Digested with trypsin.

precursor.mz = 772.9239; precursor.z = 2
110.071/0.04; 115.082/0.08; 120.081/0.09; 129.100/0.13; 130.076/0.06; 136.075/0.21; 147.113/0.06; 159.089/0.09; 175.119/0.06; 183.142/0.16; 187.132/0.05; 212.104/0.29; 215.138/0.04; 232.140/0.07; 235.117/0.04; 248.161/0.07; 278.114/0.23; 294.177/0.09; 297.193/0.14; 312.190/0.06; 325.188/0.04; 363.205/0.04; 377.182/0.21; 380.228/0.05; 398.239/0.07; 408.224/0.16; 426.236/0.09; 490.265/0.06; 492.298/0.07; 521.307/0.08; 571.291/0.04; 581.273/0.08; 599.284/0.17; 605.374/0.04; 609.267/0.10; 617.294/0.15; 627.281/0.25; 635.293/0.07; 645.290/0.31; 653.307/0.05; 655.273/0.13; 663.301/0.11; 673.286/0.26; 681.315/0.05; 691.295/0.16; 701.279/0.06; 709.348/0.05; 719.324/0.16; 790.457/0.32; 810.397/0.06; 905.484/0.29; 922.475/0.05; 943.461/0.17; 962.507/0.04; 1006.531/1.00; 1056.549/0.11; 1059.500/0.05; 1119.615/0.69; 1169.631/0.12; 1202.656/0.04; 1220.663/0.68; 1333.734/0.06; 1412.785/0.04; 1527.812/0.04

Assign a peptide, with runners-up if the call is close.
GGPLTITDANLFLGR
Certainty: 0.99

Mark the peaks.
120.081 = F immonium | 175.119 = y1 | 212.104 = b3 | 215.138 = internal LT | 232.140 = y2 | 297.193 = a4 | 312.190 = internal PLT | 325.188 = b4 | 398.239 = a5 | 408.224 = b5-H2O | 426.236 = b5 | 492.298 = y4 | 521.307 = b6-H2O | 605.374 = y5 | 790.457 = y7 | 905.484 = y8 | 922.475 = b10-H2O | 1006.531 = y9 | 1119.615 = y10 | 1202.656 = y11-H2O | 1220.663 = y11 | 1333.734 = y12 | 1412.785 = y13-H2O

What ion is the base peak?
m/z 1006.531 is due to y9, that is, the last 9 residues (TDANLFLGR), charge 1+.